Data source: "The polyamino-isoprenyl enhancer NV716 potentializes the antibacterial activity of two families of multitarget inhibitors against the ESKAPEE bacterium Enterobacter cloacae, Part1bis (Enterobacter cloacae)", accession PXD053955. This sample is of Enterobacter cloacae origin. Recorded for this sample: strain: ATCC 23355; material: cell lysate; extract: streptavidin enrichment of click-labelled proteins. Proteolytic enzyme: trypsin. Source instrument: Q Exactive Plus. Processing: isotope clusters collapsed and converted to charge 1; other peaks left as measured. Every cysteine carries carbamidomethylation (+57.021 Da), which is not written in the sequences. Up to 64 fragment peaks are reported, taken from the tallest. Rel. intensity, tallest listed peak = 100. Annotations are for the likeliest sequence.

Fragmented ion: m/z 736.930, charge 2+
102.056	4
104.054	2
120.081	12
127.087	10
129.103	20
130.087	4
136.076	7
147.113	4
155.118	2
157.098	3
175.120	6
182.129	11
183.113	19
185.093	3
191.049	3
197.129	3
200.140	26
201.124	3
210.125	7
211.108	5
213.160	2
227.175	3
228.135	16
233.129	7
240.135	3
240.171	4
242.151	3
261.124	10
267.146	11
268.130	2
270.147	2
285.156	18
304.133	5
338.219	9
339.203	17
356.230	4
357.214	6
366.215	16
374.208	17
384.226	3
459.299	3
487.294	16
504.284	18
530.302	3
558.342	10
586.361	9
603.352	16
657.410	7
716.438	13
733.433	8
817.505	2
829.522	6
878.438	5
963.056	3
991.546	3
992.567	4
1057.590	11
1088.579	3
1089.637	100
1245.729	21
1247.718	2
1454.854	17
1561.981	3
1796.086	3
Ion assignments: 120.081 [Imm-F] | 129.103 [y_1-H2O+] | 130.087 [y_1-NH3+] | 136.076 [Imm-Y] | 147.113 [y_1+] | 157.098 [internal VG] | 197.129 [internal VP] | 200.140 [a_2+] | 210.125 [b_2-H2O+] | 211.108 [b_2-NH3+] | 213.160 [internal IV] | 227.175 [internal II] | 228.135 [b_2+] | 233.129 [internal PY-CO] | 261.124 [internal PY] | 267.146 [b_3-H2O+] | 268.130 [b_3-NH3+] | 285.156 [b_3+] | 339.203 [y_3-H2O+] | 356.230 [a_4+] | 357.214 [y_3+] | 366.215 [b_4-H2O+] | 374.208 [internal PYI] | 384.226 [b_4+] | 487.294 [internal PYII] | 504.284 [y_4+] | 586.361 [internal PYIIV] | 603.352 [y_5+] | 716.438 [y_6+] | 733.433 [internal PYIIVF] | 829.522 [y_7+] | 1089.637 [y_9+] | 1245.729 [y_11+]
Candidates:
1) QVGVPYIIVFLN(-17.03)K: 0.70
2) none of these: 0.30